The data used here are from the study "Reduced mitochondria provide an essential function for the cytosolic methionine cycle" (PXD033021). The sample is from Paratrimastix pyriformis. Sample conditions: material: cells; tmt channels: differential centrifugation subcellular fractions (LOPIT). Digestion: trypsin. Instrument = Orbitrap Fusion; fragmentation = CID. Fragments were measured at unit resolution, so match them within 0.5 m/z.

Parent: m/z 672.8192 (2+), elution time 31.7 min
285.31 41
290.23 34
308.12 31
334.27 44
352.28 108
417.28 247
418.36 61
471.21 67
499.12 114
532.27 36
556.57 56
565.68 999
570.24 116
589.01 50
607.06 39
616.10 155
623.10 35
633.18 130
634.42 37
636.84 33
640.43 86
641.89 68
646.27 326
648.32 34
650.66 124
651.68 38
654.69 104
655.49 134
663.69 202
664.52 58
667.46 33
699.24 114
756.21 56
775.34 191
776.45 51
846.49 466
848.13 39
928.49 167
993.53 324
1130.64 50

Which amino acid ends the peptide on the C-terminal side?
Residue: arginine (R).

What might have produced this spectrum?
  LTHFAEGGDAGNR - firm, 99%

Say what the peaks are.
ion	m/z
y4	417.28
y5	532.27
y7	646.27
y8	775.34
y9	846.49
y10	993.53
y11	1130.64
y11^2	565.68
y12^2	616.10
b3	352.28
b4	499.12
b5	570.24
b6	699.24
b7	756.21
b9	928.49
b3-H2O	334.27
a4	471.21
precursor-H2O^2	663.69
y4 iso1	418.36
y8 iso1	776.45

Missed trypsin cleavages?
Missed cleavages: none.